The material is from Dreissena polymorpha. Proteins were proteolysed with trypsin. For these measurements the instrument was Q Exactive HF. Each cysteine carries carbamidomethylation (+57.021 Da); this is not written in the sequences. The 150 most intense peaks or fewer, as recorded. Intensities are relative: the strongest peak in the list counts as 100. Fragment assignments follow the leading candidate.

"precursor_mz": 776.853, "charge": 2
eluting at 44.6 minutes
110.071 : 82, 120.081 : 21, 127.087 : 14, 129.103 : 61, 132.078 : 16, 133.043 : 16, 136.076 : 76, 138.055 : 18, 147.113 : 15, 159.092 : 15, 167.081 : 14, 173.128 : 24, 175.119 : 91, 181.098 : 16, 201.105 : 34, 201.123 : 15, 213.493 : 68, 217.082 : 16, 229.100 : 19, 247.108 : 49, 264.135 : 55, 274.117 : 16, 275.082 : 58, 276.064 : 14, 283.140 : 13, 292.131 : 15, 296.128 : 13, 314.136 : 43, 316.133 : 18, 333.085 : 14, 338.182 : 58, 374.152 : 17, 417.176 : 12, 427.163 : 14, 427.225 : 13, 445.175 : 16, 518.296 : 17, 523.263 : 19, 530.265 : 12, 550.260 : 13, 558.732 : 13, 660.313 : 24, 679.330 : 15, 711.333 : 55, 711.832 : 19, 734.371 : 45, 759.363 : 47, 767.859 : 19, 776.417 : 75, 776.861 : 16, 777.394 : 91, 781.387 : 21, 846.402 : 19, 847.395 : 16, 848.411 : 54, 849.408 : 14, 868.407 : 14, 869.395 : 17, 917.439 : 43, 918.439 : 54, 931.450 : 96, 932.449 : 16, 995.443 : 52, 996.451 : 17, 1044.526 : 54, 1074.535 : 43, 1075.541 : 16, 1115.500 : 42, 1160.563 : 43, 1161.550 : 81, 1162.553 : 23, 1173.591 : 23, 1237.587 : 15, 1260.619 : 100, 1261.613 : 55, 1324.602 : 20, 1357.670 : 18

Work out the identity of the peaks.
y1+ = 175.119, a2+ = 201.105, b2+ = 229.100, int(PSE) = 314.136, b3+ = 316.133, b4-H2O+ = 427.163, b4+ = 445.175, y4+ = 518.296, y12-CH4SO++ = 679.330, y12++ = 711.333, y12++ iso1 = 711.832, y6+ = 734.371, prec-H2O++ = 767.859, y7+ = 848.411, y7+ iso1 = 849.408, y8-CH4SO+ = 931.450, y8-CH4SO+ iso1 = 932.449, y8+ = 995.443, y8+ iso1 = 996.451, y9-CH4SO+ = 1044.526, y10+ = 1237.587, y11+ = 1324.602

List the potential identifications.
#1 MPSEIM(ox)NSELTER 99%
Likely also present: QYVSGVAWHGYAGR, 2+, precursor 775.88. Ions: b2+ = 292.131, y5+ = 523.263, y7+ = 846.402, y8+ = 917.439, y11+ = 1160.563